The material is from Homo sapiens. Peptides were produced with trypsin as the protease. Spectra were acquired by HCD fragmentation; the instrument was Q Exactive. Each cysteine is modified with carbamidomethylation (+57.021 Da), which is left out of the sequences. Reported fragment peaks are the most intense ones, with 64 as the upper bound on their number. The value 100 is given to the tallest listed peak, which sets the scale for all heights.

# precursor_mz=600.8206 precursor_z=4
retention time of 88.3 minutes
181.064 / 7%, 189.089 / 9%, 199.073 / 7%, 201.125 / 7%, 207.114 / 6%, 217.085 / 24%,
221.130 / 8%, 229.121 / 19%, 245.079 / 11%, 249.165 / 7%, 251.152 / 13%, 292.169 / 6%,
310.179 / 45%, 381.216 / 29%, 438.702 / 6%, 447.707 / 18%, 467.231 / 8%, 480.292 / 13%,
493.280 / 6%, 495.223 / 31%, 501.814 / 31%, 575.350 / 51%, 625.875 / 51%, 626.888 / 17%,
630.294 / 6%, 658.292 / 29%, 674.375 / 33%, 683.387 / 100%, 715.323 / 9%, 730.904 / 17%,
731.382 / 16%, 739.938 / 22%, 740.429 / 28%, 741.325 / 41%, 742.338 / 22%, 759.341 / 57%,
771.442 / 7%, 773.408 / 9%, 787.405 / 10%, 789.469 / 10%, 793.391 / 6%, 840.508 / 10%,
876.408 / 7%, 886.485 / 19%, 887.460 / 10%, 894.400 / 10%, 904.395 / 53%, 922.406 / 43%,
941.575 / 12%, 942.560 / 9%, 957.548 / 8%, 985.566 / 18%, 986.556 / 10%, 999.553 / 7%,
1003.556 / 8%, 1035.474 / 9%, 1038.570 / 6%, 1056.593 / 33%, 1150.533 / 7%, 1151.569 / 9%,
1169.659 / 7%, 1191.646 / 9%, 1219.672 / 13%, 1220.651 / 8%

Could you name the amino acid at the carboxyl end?
That is lysine (K).

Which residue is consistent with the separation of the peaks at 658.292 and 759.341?
Gap 101.049: threonine (T), residue mass 101.048.

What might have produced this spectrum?
DELHYTYLDTFGRPVIVAYK, probability 0.99

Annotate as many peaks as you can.
310.18 = y2; 381.22 = y3; 480.29 = y4; 501.81 = y9++; 575.35 = y10++; 625.88 = y11++; 683.39 = y12++; 739.94 = y13++; 245.08 = b2; 495.22 = b4; 658.29 = b5; 759.34 = b6; 922.41 = b7; 292.17 = y2-H2O; 674.38 = y12-H2O++; 741.33 = b6-H2O; 904.40 = b7-H2O; 217.09 = a2; 467.23 = a4; 630.29 = a5; 201.13 = internal-LD-CO; 229.12 = internal-LD; 251.15 = internal-LH

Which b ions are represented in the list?
b2, b4, b5, b6 and b7.

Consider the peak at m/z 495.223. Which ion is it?
m/z 495.223 is identified as b4, representing the first 4 residues (DELH), charge 1+.